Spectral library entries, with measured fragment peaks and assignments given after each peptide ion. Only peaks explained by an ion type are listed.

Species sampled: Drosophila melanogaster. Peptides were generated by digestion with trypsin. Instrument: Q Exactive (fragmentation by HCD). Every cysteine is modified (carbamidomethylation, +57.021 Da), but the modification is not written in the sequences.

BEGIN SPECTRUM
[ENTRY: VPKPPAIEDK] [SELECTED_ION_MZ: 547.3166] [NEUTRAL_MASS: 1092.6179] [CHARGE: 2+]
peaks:
- 994.56 = 18 "y9"
- 897.51 = 64 "y8"
- 769.41 = 943 "y7"
- 751.40 = 103 "y7-H2O"
- 672.36 = 333 "y6"
- 654.35 = 17 "y6-H2O"
- 623.31 = 179 "internal PPAIED"
- 575.30 = 61 "y5"
- 526.25 = 71 "internal PAIED"
- 508.28 = 151 "internal PPAIE"
- 504.27 = 72 "y4"
- 497.78 = 15 "y9 2+"
- 486.26 = 11 "y4-H2O"
- 411.22 = 66 "internal PAIE"
- 391.18 = 57 "y3"
- 385.21 = 211 "y7 2+"
- 379.24 = 150 "internal PPAI"
- 373.17 = 80 "y3-H2O"
- 336.68 = 30 "y6 2+"
- 325.22 = 36 "b3"
- 323.21 = 12 "internal PKP"
- 307.21 = 34 "b3-H2O"
- 282.18 = 49 "internal PAI"
- 266.15 = 115 "internal PPA"
- 262.14 = 143 "y2"
- 245.11 = 13 "y2-NH3"
- 244.13 = 19 "y2-H2O"
- 197.13 = 94 "b2"
- 169.13 = 161 "a2"
- 147.11 = 114 "y1"
- 130.09 = 89 "y1-NH3"
- 129.10 = 999 "y1-H2O"
END SPECTRUM
Certainty: confident, 99%

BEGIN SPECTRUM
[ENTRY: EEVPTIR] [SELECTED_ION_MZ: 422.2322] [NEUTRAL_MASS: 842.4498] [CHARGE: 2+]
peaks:
- 585.37 = 150 "y5"
- 486.30 = 999 "y4"
- 469.28 = 138 "y4-NH3"
- 468.29 = 110 "y4-H2O"
- 389.25 = 310 "y3"
- 372.22 = 47 "y3-NH3"
- 298.18 = 23 "internal VPT"
- 288.20 = 81 "y2"
- 271.18 = 94 "y2-NH3"
- 259.09 = 207 "b2"
- 243.65 = 103 "y4 2+"
- 241.08 = 197 "b2-H2O"
- 231.10 = 367 "a2"
- 215.14 = 57 "internal TI"
- 199.11 = 103 "internal PT"
- 197.13 = 27 "internal VP"
- 187.14 = 71 "internal TI-CO"
- 181.10 = 76 "internal PT-H2O"
- 175.12 = 393 "y1"
- 171.11 = 98 "internal PT-CO"
- 158.09 = 58 "y1-NH3"
- 112.09 = 28 "R-NH3 immonium"
- 102.06 = 132 "a1"
END SPECTRUM
Certainty: confident, 99%

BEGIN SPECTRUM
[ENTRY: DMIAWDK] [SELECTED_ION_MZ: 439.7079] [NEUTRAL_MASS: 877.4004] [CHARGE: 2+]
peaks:
- 632.34 = 126 "y5"
- 519.26 = 389 "y4"
- 448.22 = 333 "y3"
- 431.19 = 62 "b4"
- 373.15 = 120 "internal AWD"
- 262.14 = 821 "y2"
- 247.07 = 214 "b2"
- 245.11 = 56 "y2-NH3"
- 244.13 = 55 "y2-H2O"
- 229.06 = 93 "b2-H2O"
- 219.08 = 999 "a2"
- 159.09 = 564 "W immonium"
- 147.11 = 525 "y1"
- 130.09 = 306 "y1-NH3"
- 129.10 = 450 "y1-H2O"
- 104.05 = 146 "M immonium"
END SPECTRUM
Certainty: confident, 98%

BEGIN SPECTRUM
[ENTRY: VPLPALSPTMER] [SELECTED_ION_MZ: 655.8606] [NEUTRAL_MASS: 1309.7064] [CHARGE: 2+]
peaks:
- 1211.64 = 32 "y11"
- 1114.59 = 173 "y10"
- 1001.51 = 999 "y9"
- 904.46 = 309 "y8"
- 833.42 = 319 "y7"
- 720.33 = 381 "y6"
- 703.31 = 58 "y6-NH3"
- 702.32 = 21 "y6-H2O"
- 633.30 = 362 "y5"
- 616.28 = 132 "y5-NH3"
- 536.25 = 26 "y4"
- 501.76 = 37 "y9 2+ isotope"
- 501.26 = 36 "y9 2+"
- 459.19 = 56 "internal PTME"
- 435.20 = 25 "y3"
- 418.18 = 40 "y3-NH3"
- 379.23 = 32 "internal PLPA"
- 310.21 = 59 "b3"
- 304.16 = 23 "y2"
- 292.20 = 52 "b3-H2O"
- 287.14 = 32 "y2-NH3"
- 286.14 = 20 "internal SPT"
- 282.18 = 169 "internal LPA"
- 272.16 = 32 "internal ALS"
- 261.09 = 23 "internal ME"
- 211.14 = 157 "internal PL"
- 201.12 = 95 "internal LS"
- 199.11 = 41 "internal PT"
- 197.13 = 732 "b2"
- 185.09 = 18 "internal SP"
- 183.15 = 394 "internal PL-CO"
- 183.11 = 23 "internal LS-H2O"
- 181.10 = 25 "internal PT-H2O"
- 175.12 = 274 "y1"
- 173.13 = 29 "internal LS-CO"
- 171.11 = 22 "internal PT-CO"
- 169.13 = 521 "a2"
- 169.10 = 424 "internal PA"
- 158.09 = 36 "y1-NH3"
- 141.10 = 276 "internal PA-CO"
- 104.05 = 22 "M immonium"
END SPECTRUM
Certainty: confident, 99%

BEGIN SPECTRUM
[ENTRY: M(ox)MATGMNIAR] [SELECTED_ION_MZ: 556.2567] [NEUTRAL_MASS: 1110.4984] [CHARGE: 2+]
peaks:
- 964.47 = 228 "y9"
- 833.43 = 692 "y8"
- 762.39 = 744 "y7"
- 661.35 = 521 "y6"
- 604.32 = 194 "y5"
- 473.28 = 234 "y4"
- 404.16 = 151 "internal TGMN"
- 303.11 = 217 "internal GMN"
- 286.12 = 293 "b3-CH4SO"
- 279.08 = 502 "b2"
- 229.13 = 131 "y2-NH3"
- 215.08 = 244 "b2-CH4SO"
- 175.12 = 999 "y1"
- 158.09 = 154 "y1-NH3"
- 104.05 = 196 "M immonium"
END SPECTRUM
Certainty: probable, 95%

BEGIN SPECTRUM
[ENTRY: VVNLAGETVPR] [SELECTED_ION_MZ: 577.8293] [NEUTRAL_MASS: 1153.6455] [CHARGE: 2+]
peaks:
- 956.51 = 403 "y9"
- 842.47 = 204 "y8"
- 729.39 = 856 "y7"
- 658.35 = 636 "y6"
- 472.29 = 328 "y4"
- 313.19 = 619 "b3"
- 299.17 = 131 "internal NLA"
- 272.17 = 437 "y2"
- 255.14 = 402 "y2-NH3"
- 199.14 = 389 "b2"
- 175.12 = 462 "y1"
- 171.15 = 999 "a2"
- 158.09 = 118 "y1-NH3"
- 102.06 = 293 "E immonium"
END SPECTRUM
Certainty: confident, 99%